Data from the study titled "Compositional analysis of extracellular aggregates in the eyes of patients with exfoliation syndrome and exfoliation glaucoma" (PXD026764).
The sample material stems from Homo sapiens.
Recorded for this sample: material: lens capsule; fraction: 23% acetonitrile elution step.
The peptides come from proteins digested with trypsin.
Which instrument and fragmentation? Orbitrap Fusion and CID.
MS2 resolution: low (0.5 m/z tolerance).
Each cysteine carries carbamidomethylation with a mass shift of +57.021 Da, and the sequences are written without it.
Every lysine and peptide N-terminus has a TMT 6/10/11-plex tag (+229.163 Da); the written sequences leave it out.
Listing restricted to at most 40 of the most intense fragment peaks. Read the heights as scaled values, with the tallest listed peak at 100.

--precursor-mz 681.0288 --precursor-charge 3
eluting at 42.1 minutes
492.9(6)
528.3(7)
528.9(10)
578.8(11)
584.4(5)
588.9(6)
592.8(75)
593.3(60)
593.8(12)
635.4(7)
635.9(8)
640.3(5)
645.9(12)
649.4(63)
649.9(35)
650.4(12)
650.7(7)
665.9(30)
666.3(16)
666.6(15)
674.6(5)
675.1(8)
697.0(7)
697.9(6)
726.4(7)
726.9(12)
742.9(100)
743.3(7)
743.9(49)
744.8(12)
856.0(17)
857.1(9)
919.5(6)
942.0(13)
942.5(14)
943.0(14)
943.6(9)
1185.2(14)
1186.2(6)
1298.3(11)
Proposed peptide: GRP[Oxidation]GTP[Oxidation]GTAEIPGPP[Oxidation]GFR
Match confidence: 0.30
Not ruled out: -
Peak identities:
* 588.9 = y5+
* 645.9 = y6+
* 742.9 = y7+
* 856.0 = y8+
* 578.8 = y11++
* 743.3 = y15++
* 1185.2 = b10+
* 592.8 = b10++
* 1298.3 = b11+
* 649.4 = b11++
* 726.9 = b13++
* 697.0 = b5-NH3+
* 528.9 = y10++ or b9++
* 857.1 = y8+ iso1
* 1186.2 = b10+ iso1